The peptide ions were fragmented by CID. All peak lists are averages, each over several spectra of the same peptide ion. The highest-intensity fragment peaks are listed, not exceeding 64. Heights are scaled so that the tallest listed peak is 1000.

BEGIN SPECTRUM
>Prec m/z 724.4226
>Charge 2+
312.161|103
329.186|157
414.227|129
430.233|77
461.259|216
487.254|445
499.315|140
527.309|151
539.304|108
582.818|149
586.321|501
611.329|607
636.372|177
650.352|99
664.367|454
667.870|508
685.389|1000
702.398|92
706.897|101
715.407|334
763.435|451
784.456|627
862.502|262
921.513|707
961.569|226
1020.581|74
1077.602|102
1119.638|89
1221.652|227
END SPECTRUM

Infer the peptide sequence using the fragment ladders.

The precursor at m/z 724.4226 with charge 2+ has a neutral mass of 1446.831 Da.

For the y series, read from the C-terminus and start from water plus a proton (19.018):
y(n) 329.186: +310.168 = a gap that this step does not resolve
y(n) 430.233: +101.047 = T
y(n) 487.254: +57.021 = G
y(n) 586.321: +99.067 = V
y(n) 685.389: +99.068 = V
y(n) 784.456: +99.067 = V
y(n) 921.513: +137.057 = H
y(n) 1020.581: +99.068 = V
y(n) 1077.602: +57.021 = G
y(n) 1221.652: +144.050 = a gap that fits G + S (order open)
Remaining mass between the last y ion and MH+: 226.19 = maybe L/I + L/I

b fragments, read from the N-terminus, starting with one proton (1.007):
b(n) 527.309: +526.302 = a gap that this step does not resolve
b(n) 664.367: +137.058 = H
b(n) 763.435: +99.068 = V
b(n) 862.502: +99.067 = V
b(n) 961.569: +99.067 = V
b(n) 1119.638: +158.069 = a gap that fits A + S, or G + T (order open)
From the last b ion to the whole peptide (MH+, less water): 310.19 = a gap that this step does not resolve

These steps get as far as [226.19 Da][144.050 Da]GVHVVVGT[310.168 Da], leaving the gaps open.

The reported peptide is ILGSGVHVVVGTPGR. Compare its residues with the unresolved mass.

226.19 Da is IL, whose residues add up to 226.168.
144.050 Da is GS, whose residues add up to 144.053.
310.168 Da is PGR, whose residues add up to 310.175.
Total: 1446.831 Da calculated, 1446.831 Da from the precursor.

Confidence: secure
Interpreted peaks: {"y3": 329.186, "y4": 430.233, "y5": 487.254, "y6": 586.321, "y7": 685.389, "y8": 784.456, "y9": 921.513, "y9++": 461.259, "y10": 1020.581, "y11": 1077.602, "y11++": 539.304, "y12++": 582.818, "y13": 1221.652, "y13++": 611.329, "y14++": 667.870, "b6": 527.309, "b7": 664.367, "b8": 763.435, "b9": 862.502, "b10": 961.569, "b12": 1119.638, "y3-NH3": 312.161, "a6": 499.315, "a7": 636.372, "precursor-H2O++": 715.407}